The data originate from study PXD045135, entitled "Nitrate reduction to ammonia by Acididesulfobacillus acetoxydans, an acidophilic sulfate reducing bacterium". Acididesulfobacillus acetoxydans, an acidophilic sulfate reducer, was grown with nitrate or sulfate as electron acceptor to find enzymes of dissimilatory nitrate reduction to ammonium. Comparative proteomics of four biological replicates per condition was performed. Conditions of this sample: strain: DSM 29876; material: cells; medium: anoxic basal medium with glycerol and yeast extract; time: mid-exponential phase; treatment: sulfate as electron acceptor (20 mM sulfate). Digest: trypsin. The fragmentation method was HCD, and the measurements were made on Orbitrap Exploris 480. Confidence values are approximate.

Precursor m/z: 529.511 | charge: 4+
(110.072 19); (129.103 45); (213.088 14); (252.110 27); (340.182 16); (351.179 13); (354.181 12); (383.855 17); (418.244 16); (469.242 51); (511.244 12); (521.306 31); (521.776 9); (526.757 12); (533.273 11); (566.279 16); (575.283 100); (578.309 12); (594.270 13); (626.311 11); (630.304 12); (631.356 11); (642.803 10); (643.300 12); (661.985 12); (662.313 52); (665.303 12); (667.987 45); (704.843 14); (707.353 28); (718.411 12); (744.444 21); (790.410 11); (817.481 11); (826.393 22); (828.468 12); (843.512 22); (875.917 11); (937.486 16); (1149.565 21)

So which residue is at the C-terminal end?
Lysine, written K.

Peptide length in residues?
19 amino acid residues.

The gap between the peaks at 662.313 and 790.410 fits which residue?
Observed 128.097, residue mass 128.095, matched to lysine (K).

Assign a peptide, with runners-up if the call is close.
LGGHVNEASTPDFKEDDRK (high, 99%)

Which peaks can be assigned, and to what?
575.28: y9++
662.31: y5
469.24: y7++
129.10: y1-H2O
667.99: y18+++
707.35: b7
252.11: int GGH
826.39: y14++
1149.57: y9
110.07: imm(H)
383.86: y9+++
418.24: y3
937.49: y7
566.28: y9-H2O++
213.09: int PD
704.84: y12++
351.18: int HVN
578.31: b6
526.76: y8++
354.18: b7++
533.27: y4
790.41: y6
875.92: y15++

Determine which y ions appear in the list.
y3, y4, y5, y6, y7, y8, y9, y12, y14, y15 and y18.

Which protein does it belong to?
NADH oxidase (DEACI_0915, A0A8S0VW01), residues 435 to 453.

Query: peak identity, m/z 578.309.
Assignment for m/z 578.309: b6, i.e. the first 6 residues (LGGHVN), charge 1+.

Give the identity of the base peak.
The m/z 575.283 peak is y9++, meaning the last 9 residues (PDFKEDDRK), charge 2+.